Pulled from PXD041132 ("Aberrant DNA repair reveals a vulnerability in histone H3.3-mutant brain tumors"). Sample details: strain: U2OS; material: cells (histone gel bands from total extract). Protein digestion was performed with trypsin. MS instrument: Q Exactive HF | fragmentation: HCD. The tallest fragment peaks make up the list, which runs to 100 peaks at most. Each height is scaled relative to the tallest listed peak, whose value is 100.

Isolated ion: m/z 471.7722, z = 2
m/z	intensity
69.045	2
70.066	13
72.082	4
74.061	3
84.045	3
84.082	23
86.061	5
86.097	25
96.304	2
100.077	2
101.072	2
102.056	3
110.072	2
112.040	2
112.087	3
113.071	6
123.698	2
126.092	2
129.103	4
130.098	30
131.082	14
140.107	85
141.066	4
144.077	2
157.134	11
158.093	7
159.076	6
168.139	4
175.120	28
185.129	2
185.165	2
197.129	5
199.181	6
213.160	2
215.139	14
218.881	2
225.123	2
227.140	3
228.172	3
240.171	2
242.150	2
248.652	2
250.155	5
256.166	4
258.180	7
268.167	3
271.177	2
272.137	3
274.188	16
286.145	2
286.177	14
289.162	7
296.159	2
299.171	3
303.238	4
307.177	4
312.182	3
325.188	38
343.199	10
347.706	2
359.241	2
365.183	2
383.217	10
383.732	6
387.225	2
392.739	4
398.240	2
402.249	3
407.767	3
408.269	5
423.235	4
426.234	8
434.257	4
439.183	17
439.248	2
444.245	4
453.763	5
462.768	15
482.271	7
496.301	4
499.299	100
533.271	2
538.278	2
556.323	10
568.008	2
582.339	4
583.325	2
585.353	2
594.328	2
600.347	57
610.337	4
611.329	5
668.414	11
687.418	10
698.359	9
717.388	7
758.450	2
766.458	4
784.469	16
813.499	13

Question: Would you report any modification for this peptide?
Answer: Yes, list propionylation on K3.

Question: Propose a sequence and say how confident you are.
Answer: GTK(prop)TPINR (probable)

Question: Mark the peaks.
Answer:
- imm. P, 70.066
- imm. T, 74.061
- imm. L/I, 86.097
- imm. R-NH3, 112.087
- a2+, 131.082
- b2-H2O+, 141.066
- y1-NH3+, 158.093
- b2+, 159.076
- y1+, 175.120
- y4++, 250.155
- int TK(prop)-CO, 258.180
- int TK(prop)-H2O, 268.167
- y2-NH3+, 272.137
- int TK(prop), 286.177
- y2+, 289.162
- b3-H2O+, 325.188
- b3+, 343.199
- y6-H2O++, 383.732
- int TK(prop)T, 387.225
- y6++, 392.739
- y3+, 402.249
- b4-H2O+, 426.234
- y7-H2O++, 434.257
- b4+, 444.245
- precursor-H2O++, 462.768
- y4-NH3+, 482.271
- y4+, 499.299
- y5-H2O+, 582.339
- y5-NH3+, 583.325
- y5+, 600.347
- y6-H2O+, 766.458
- y6+, 784.469

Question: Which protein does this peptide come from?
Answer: Metastasis-associated protein MTA2 (MTA2, O94776), residues 537 to 544.

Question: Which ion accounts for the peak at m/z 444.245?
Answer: The peak at m/z 444.245 belongs to b4+, i.e. the first 4 residues (GTKT), charge 1+.

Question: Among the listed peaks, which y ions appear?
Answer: y1, y2, y3, y4, y5 and y6.